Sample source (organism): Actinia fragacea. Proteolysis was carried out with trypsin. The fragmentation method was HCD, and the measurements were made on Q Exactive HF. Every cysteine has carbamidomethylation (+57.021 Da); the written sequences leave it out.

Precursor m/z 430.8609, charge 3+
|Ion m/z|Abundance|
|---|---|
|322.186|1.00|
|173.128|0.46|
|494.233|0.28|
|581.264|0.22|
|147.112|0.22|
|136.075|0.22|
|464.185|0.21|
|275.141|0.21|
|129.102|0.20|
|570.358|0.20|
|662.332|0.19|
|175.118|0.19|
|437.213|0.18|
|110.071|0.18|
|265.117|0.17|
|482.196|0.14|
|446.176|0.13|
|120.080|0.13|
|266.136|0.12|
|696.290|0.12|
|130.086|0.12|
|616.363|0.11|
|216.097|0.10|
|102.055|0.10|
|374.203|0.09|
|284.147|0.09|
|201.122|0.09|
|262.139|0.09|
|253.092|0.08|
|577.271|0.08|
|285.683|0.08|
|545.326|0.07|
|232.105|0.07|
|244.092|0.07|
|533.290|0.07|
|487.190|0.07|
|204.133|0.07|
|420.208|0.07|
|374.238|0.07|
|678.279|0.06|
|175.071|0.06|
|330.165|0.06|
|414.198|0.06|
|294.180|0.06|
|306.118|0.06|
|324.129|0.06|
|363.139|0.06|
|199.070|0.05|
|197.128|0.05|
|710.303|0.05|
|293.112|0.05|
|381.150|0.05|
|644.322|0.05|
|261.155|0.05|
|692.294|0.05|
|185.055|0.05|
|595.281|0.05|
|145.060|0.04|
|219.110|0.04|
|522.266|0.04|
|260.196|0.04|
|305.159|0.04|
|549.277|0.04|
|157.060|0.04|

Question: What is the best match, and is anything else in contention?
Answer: EGHGTIDSGN(+0.98)FR
P(correct): 0.99

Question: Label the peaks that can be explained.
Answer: {"y1": 175.118, "y2": 322.186, "y3": 437.213, "y3^2": 219.110, "y4": 494.233, "y5": 581.264, "y6": 696.290, "b3": 324.129, "b4": 381.150, "b5": 482.196, "b6": 595.281, "b7": 710.303, "y2-NH3": 305.159, "y6-H2O": 678.279, "b3-H2O": 306.118, "b4-H2O": 363.139, "b5-H2O": 464.185, "b6-H2O": 577.271, "b7-H2O": 692.294, "a1": 102.055, "int SG": 145.060, "int TID": 330.165, "imm. H": 110.071, "imm. F": 120.080}

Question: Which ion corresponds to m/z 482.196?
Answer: m/z 482.196 is identified as b5, representing the first 5 residues (EGHGT), charge 1+.

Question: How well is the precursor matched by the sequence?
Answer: Calculated m/z: 430.8618; error: -2.1 ppm.

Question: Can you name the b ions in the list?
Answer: b3, b4, b5, b6 and b7.

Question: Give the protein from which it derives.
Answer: Myosin-2 essential light chain-like (LOC116306524, A0A6P8J4P7, Actinia tenebrosa), residues 94 to 105.